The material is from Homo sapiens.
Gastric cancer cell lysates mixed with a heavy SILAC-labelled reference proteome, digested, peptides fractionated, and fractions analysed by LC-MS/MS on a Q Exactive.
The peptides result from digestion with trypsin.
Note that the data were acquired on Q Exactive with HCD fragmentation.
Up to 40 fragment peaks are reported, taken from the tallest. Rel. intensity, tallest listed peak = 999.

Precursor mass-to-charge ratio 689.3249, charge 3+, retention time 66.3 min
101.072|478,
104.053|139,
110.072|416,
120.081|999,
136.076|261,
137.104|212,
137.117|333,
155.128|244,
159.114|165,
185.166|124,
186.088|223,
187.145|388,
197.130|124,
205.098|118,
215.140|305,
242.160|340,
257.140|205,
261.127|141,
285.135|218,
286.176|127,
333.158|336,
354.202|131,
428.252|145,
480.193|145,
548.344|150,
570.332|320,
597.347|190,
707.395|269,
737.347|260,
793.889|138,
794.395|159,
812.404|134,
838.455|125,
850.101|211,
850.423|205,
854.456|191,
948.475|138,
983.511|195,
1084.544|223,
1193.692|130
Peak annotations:
155.128,y1 +K[Label:13C(6)15N(2)]
242.160,y2 +S
570.332,y5 +SQI
707.395,y6 +H
354.202,y6(2+)
854.456,y7 +F
983.511,y8 +E
1084.544,y9 +T
737.347,y13(2+)
793.889,y14(2+) +L
205.098,b2 +FG
333.158,b3 +Q
480.193,b4 +M[Oxidation]
137.117,y1-18
186.088,int. GQ
257.140,int. FH-28
261.127,int. M[Oxidation]L
285.135,int. FH
101.072,imm(Q)
104.053,imm(M)
110.072,imm(H)
120.081,imm(F)
794.395,y14(2+) 13C
Match: FGQM[Oxidation]LGSNMTEFHSQISK[Label:13C(6)15N(2)] (prob. 0.99)
Elemental formula: C82[13C]6H136N22[15N]2O29S2 | Mass error: +1.9 ppm | Intensity explained: 67% | Bonds covered: 11 of 17 | Protein match: Cytoplasmic dynein 1 heavy chain 1 (DYNC1H1, Q14204) | Species: Homo sapiens | Observed mass: 2064.953 Da | Residues whose order the peaks leave open: F1-G2, G6-M9, S14-I16